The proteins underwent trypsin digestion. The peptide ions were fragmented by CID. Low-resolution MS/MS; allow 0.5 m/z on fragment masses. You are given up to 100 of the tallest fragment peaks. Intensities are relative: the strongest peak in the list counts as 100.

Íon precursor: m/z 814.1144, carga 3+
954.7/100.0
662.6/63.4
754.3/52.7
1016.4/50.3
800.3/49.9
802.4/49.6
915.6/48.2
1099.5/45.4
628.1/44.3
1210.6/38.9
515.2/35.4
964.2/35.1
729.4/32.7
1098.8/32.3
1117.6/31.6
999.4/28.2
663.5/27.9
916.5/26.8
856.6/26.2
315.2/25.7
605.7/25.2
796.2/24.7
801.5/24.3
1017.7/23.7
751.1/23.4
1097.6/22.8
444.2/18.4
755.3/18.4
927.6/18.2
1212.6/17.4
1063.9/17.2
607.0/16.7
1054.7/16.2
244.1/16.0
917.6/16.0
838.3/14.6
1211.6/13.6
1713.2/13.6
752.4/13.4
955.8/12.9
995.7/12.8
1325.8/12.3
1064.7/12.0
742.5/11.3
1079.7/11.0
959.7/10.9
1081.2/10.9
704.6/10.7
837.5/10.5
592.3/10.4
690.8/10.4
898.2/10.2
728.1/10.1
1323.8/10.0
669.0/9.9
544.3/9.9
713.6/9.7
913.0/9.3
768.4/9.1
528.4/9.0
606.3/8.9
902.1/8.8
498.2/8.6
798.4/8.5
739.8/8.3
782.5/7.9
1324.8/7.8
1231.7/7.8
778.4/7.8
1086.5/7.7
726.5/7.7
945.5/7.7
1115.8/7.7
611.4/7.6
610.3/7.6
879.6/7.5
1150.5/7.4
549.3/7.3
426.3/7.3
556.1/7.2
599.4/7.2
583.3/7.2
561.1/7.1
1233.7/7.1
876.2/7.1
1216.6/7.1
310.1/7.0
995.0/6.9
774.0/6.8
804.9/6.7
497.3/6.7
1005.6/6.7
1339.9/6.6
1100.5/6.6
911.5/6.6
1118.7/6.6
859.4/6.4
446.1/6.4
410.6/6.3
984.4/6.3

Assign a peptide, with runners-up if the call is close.
TALQNAASVAGLILTTDATIAEAPK - 99%

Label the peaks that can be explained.
244.1 y2 +PK, 315.2 y3 +A, 444.2 y4 +E, 515.2 y5 +A, 628.1 y6 +I, 729.4 y7 +T, 800.3 y8 +A, 915.6 y9 +D, 1016.4 y10 +T, 1117.6 y11 +T, 528.4 b5, 599.4 b6 +A, 927.6 b10, 984.4 b11 +G, 1097.6 b12 +L, 549.3 b12^2+, 1210.6 b13 +I, 605.7 b13^2+, 1323.8 b14 +L, 662.6 b14^2+, 1063.9 b22^2+, 1099.5 b23^2+ +A, 426.3 y4-18, 497.3 y5-18, 498.2 y5-17, 610.3 y6-18, 611.4 y6-17, 782.5 y8-18, 607.0 y12-18^2+, 838.3 b9-18, 754.3 b16-18^2+, 954.7 b20-18^2+, 1054.7 b22-18^2+, 856.6 b18^2+ or b9, 999.4 y10-17 or b21^2+, 801.5 y8 M+1, 916.5 y9 M+1, 1118.7 y11 M+1, 1211.6 b13 M+1, 1324.8 b14 M+1

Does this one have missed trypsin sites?
Count: 0.

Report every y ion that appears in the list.
y2, y3, y4, y5, y6, y7, y8, y9, y10 and y11.

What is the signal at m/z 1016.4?
The peak at m/z 1016.4 belongs to y10, i.e. the last 10 residues (TDATIAEAPK), charge 1+.